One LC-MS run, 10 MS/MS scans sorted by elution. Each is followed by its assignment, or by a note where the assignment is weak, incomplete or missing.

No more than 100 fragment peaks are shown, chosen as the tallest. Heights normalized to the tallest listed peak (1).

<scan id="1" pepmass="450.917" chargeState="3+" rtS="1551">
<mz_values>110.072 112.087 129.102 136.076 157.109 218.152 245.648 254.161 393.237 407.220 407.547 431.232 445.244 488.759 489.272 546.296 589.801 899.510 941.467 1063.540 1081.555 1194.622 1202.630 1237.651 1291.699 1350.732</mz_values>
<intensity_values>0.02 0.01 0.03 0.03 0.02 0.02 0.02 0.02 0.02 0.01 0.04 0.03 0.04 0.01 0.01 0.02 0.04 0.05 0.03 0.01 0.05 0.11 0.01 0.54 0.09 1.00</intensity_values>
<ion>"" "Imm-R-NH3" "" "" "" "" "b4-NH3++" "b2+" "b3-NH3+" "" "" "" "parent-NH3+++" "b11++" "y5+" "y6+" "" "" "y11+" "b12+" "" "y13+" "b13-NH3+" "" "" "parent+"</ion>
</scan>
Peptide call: RPRPPGGSGGGSRL, probability 90%
Modified residues: none
Molecular formula: C55H95N23O17
Observed mass: 1349.729 Da

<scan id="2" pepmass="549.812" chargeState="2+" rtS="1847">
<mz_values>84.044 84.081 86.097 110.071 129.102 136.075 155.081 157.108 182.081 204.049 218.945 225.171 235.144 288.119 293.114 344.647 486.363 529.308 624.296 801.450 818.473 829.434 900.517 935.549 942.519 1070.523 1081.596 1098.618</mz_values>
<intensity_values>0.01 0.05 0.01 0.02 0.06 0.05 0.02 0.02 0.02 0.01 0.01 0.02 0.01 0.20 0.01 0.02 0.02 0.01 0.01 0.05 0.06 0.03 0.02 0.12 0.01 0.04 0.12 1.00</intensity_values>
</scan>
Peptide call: no peptide assigned
Observed mass: 1097.609 Da

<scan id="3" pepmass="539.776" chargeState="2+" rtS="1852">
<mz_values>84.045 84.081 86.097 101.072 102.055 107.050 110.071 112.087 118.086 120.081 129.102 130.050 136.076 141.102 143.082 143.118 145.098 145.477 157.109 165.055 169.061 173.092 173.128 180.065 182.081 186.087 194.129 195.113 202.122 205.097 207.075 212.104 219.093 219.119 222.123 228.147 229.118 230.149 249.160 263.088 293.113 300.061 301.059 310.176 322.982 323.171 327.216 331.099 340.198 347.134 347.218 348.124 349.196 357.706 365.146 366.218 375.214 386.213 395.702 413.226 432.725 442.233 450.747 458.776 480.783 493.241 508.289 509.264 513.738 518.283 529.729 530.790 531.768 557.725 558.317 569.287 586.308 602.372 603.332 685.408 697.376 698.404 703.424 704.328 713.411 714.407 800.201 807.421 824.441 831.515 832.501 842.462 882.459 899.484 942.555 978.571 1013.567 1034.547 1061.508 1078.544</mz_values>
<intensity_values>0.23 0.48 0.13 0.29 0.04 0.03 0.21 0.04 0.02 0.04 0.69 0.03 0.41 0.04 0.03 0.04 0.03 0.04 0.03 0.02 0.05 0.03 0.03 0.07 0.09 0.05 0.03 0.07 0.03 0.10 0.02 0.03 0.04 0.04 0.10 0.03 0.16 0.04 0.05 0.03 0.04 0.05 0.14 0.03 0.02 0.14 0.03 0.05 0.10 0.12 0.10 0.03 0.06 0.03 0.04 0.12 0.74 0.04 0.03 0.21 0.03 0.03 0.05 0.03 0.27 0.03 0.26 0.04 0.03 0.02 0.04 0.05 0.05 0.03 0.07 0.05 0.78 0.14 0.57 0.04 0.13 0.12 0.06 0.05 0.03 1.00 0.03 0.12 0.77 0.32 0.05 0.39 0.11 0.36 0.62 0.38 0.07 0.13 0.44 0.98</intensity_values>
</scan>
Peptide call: no confident match
Observed mass: 1077.537 Da

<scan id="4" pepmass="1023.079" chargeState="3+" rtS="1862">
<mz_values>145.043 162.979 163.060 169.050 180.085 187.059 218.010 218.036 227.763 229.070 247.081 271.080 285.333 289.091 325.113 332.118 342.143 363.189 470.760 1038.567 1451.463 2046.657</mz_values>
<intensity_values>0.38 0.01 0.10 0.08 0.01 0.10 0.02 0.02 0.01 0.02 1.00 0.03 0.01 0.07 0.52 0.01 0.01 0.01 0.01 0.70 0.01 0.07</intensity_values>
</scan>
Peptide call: unassigned
Observed mass: 3066.215 Da

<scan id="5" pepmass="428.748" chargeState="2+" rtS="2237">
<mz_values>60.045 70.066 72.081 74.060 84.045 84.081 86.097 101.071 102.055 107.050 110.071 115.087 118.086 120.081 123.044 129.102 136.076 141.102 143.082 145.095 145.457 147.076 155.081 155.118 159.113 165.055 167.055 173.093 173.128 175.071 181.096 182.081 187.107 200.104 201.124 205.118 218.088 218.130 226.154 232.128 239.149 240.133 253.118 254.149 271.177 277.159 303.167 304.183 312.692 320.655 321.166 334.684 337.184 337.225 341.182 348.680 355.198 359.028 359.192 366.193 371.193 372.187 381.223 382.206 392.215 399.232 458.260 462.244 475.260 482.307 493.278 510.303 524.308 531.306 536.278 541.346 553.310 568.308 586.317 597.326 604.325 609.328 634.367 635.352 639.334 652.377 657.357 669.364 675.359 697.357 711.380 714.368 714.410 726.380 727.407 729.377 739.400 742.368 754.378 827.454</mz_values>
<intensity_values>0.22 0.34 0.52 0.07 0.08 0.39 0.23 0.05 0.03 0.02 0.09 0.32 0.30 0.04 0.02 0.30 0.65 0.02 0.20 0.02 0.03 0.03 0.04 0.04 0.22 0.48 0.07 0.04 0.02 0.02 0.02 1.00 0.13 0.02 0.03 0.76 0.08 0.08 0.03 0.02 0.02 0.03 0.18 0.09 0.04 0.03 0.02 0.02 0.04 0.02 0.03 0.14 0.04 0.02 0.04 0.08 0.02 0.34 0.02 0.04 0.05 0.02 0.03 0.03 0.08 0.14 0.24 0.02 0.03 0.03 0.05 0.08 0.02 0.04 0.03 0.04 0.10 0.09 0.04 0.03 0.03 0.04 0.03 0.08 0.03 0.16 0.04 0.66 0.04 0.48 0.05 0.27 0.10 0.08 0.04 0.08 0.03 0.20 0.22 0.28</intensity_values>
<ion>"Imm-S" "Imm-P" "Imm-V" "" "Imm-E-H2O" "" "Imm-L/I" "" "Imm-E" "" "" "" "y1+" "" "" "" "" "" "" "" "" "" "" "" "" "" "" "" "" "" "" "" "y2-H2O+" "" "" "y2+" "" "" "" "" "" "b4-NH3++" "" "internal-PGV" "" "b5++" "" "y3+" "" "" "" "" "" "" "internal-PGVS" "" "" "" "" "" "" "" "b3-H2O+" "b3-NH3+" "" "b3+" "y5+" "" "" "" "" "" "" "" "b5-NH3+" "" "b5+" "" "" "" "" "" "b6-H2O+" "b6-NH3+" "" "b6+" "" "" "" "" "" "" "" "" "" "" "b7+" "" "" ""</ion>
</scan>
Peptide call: RIEPGVSV, probability 40%
Observed mass: 855.481 Da

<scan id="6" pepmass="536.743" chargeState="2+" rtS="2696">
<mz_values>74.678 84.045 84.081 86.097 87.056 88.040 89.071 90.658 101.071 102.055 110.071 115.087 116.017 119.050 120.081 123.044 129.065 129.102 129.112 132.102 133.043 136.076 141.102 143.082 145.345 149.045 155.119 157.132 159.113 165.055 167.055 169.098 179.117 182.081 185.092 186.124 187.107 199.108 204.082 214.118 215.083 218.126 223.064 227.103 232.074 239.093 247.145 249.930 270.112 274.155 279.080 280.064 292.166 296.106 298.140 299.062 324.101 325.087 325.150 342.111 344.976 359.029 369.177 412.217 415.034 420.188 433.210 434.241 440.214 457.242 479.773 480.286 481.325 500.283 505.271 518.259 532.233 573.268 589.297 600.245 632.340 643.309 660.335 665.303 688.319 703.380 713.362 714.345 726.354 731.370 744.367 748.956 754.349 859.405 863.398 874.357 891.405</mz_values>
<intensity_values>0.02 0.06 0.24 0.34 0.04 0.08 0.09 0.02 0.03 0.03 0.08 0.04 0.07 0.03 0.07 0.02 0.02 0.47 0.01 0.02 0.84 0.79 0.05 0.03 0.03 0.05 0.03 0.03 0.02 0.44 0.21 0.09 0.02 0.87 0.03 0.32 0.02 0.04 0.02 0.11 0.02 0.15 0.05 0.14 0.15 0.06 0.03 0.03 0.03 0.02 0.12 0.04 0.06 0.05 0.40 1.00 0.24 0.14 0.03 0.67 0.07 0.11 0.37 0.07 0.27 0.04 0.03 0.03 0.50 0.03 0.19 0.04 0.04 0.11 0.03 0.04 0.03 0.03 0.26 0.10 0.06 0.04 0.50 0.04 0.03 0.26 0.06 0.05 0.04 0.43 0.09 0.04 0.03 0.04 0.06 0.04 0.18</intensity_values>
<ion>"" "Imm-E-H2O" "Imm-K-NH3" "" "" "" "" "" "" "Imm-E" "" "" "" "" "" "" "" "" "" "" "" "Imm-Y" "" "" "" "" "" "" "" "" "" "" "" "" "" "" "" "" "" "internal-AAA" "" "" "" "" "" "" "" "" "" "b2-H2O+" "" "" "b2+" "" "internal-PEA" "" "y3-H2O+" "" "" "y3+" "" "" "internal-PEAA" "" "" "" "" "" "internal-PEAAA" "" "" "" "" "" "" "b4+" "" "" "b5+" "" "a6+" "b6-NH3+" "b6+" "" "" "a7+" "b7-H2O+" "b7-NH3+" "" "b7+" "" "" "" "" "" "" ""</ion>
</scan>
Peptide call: KYPEAAACYG, probability 90%
Modified residues: none
Molecular formula: C48H69N11O15S
Observed mass: 1071.471 Da

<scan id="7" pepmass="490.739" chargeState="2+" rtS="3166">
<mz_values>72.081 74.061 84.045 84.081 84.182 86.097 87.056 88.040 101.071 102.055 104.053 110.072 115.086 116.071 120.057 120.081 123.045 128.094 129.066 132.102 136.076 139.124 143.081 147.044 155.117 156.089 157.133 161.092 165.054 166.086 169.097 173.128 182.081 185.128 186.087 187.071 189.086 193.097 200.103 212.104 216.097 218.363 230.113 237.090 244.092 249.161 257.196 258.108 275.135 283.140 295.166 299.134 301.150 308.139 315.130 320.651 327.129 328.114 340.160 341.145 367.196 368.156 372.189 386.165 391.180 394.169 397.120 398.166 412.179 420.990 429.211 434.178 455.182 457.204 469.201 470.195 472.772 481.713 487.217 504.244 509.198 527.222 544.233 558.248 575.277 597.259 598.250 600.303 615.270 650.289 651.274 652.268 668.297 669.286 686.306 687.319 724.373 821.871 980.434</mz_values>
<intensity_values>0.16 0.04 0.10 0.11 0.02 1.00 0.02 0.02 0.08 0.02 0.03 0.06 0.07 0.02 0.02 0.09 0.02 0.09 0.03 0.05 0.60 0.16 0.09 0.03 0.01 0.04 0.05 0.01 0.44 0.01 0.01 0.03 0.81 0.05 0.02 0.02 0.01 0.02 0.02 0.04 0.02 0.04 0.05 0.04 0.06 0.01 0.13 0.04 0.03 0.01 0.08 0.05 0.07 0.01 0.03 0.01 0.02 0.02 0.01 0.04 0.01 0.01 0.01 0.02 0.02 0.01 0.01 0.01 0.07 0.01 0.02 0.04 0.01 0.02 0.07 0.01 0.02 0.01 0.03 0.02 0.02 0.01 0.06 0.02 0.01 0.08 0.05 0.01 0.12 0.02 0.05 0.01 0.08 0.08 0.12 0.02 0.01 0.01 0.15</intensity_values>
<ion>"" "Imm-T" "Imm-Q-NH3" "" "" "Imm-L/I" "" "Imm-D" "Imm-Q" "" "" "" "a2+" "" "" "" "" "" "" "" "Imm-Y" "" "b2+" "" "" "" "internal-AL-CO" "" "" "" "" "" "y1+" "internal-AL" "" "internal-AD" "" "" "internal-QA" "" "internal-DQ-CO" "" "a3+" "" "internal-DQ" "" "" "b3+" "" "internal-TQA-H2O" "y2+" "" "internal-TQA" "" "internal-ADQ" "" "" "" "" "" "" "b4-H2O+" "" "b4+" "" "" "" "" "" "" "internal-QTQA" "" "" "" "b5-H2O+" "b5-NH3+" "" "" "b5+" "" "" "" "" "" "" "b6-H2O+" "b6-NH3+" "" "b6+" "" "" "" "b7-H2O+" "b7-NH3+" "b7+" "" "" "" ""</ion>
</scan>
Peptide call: AADQTQALY, probability 98%
Modified residues: none
Molecular formula: C42H65N11O16
Observed mass: 979.463 Da

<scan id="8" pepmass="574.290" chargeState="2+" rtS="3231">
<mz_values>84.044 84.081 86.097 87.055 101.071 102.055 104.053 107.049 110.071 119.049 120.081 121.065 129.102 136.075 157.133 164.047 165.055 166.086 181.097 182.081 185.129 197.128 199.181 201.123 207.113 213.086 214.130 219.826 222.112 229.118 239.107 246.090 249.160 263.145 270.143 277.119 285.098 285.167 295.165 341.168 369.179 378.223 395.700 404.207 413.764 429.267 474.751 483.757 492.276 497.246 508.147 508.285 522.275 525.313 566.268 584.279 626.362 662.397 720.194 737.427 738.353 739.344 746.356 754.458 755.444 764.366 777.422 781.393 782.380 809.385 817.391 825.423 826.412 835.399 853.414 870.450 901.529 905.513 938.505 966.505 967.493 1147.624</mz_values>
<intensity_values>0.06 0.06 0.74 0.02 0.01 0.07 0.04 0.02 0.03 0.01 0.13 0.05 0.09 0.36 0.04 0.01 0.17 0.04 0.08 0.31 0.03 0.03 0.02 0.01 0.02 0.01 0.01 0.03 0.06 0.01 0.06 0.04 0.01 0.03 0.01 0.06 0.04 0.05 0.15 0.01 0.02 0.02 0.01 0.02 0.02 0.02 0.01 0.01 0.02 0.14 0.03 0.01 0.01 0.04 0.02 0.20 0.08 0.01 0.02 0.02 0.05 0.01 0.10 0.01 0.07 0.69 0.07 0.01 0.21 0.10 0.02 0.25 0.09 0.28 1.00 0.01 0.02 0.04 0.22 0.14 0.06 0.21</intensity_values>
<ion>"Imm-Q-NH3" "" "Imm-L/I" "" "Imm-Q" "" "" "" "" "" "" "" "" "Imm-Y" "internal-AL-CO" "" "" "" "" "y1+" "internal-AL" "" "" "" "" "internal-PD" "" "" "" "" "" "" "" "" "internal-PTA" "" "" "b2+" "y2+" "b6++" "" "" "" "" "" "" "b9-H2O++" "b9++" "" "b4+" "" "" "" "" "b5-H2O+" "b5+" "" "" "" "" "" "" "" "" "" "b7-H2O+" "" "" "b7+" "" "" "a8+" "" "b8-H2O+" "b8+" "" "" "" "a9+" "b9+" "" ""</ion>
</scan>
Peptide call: RQPDSPTALY, probability 98%
Modified residues: none
Molecular formula: C50H78N14O17
Observed mass: 1146.565 Da

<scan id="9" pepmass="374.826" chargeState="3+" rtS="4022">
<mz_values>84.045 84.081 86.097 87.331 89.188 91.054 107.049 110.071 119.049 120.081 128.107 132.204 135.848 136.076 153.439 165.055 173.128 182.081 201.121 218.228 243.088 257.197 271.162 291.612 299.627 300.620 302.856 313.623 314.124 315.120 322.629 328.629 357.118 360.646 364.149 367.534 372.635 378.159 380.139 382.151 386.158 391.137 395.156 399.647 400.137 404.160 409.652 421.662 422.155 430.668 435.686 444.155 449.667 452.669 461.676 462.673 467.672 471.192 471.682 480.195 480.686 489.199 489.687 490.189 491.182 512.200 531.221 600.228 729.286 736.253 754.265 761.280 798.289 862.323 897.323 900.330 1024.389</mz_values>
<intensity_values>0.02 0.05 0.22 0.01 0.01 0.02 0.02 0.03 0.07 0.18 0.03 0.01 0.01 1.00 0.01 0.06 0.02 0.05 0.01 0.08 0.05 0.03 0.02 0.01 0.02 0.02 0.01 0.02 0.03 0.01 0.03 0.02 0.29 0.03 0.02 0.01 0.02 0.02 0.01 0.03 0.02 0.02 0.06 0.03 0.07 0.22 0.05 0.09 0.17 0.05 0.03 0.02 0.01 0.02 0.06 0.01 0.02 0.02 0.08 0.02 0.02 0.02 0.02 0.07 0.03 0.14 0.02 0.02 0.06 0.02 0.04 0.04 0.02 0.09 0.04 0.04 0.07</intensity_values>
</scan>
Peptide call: unassigned
Observed mass: 1121.456 Da

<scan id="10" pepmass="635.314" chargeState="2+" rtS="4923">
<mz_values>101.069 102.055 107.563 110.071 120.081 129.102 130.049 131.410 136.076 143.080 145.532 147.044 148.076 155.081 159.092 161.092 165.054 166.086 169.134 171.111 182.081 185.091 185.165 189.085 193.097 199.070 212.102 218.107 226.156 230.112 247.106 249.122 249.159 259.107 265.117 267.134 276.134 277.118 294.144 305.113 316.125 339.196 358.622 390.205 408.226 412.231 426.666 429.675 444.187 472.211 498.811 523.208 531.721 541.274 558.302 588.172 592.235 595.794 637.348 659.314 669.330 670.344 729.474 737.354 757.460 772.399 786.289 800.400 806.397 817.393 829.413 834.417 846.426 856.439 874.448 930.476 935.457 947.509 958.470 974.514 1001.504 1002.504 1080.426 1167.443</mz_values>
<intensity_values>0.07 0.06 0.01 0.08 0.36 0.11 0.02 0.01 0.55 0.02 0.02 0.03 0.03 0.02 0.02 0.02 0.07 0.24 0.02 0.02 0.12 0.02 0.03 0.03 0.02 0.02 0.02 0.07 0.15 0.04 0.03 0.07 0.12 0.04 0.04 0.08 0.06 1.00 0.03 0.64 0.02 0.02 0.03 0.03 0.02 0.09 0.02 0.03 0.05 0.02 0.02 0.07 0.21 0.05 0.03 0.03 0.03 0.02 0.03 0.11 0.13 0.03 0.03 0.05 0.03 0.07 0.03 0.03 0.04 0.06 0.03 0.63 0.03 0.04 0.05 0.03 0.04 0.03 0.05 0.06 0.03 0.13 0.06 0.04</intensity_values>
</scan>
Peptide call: no reliable match
Observed mass: 1268.613 Da

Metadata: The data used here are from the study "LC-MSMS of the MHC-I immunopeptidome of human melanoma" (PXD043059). Sample origin: Homo sapiens. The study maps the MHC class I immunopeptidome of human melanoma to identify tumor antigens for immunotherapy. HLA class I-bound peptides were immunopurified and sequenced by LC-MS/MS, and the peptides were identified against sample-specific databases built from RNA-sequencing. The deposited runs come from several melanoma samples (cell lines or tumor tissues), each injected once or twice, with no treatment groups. Data were acquired on peptides that had not been treated with a protease. Acquisition instrument: orbitrap.